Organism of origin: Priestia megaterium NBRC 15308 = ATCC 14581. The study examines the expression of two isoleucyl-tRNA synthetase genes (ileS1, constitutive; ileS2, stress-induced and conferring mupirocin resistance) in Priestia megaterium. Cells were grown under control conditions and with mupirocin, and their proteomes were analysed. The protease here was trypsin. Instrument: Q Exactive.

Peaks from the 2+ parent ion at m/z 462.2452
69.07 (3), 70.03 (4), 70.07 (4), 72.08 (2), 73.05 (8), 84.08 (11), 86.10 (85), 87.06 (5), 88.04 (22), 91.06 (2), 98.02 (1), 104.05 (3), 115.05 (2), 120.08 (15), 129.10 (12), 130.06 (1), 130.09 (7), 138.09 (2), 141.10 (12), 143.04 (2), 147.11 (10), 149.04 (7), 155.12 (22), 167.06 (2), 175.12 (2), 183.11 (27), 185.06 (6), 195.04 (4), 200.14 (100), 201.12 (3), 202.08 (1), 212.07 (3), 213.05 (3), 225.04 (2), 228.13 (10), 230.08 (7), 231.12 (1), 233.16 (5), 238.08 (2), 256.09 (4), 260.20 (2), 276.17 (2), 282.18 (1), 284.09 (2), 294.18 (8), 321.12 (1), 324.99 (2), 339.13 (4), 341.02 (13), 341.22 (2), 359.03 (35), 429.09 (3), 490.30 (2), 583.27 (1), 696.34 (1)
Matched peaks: 147.11 y1 +K | 294.18 y2 +F | 583.27 y5 +SSD | 228.13 b2 +NI | 341.22 b3 +L | 129.10 y1-H2O | 130.09 y1-NH3 | 276.17 y2-H2O | 87.06 a1 | 200.14 a2 | 183.11 int(LS-H2O) | 201.12 int(LS) | 84.08 immonium K-NH3 | 86.10 immonium L/I | 88.04 immonium D | 120.08 immonium F
Sequence: NILSSDFK (probable, 90%)
Formula: C41H66N10O14
Monoisotopic mass: 922.4760 Da
Error: -0.2 ppm
Matched intensity: 64%
Bonds covered: 4 of 7
Neutral mass: 922.476 Da
Order not shown by the fragments: N1-I2, S4-D6